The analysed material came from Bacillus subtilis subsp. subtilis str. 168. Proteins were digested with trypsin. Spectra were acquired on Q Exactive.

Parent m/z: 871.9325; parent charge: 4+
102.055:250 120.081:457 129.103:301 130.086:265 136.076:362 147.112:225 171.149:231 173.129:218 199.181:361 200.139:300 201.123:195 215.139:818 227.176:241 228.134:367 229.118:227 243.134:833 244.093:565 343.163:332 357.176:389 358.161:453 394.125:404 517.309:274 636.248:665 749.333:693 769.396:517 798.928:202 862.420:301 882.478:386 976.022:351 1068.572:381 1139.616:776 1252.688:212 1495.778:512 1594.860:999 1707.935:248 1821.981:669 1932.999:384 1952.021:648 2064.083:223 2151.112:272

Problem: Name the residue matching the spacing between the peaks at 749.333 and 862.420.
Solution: Difference 113.087, in line with leucine or isoleucine (L/I) (residue mass 113.084).

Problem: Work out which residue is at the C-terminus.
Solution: Lysine, K.

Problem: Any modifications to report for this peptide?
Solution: No, nothing to report.

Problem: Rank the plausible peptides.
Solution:
- IEDYDLLNDENSIENIVDQIASVIHDNQKK (high)

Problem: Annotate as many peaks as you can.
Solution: 1594.860 [y_14] | 243.134 [b_2] | 215.139 [a_2] | 1139.616 [y_10] | 749.333 [b_6] | 1821.981 [y_16] | 636.248 [b_5] | 244.093 [internal EN] | 769.396 [y_6] | 1495.778 [y_13] | 358.161 [b_3] | 394.125 [internal DYD] | 357.176 [internal IEN] | 882.478 [y_7] | 1932.999 [y_17-H2O] | 1068.572 [y_9] | 228.134 [internal LN] | 136.076 [Imm-Y] | 199.181 [internal LL-CO] | 976.022 [y_17^2] | 343.163 [internal LND] | 129.103 [y_1-H2O] | 862.420 [b_7] | 200.139 [internal LN-CO] | 517.309 [y_4] | 2151.112 [y_19] | 130.086 [y_1-NH3] | 102.055 [Imm-E] | 1707.935 [y_15] | 227.176 [internal LL] | 229.118 [internal DL] | 147.112 [y_1] | 2064.083 [y_18] | 173.129 [internal SI-CO] | 1252.688 [y_11] | 201.123 [internal SI]

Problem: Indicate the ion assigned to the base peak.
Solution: The signal at m/z 1594.860 corresponds to y_14, namely the last 14 residues (VDQIASVIHDNQKK), charge 1+.

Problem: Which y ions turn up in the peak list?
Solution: y1, y4, y6, y7, y9, y10, y11, y13, y14, y15, y16, y17, y18 and y19.

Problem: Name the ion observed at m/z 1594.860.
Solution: At m/z 1594.860: y_14, corresponding to the last 14 residues (VDQIASVIHDNQKK), charge 1+.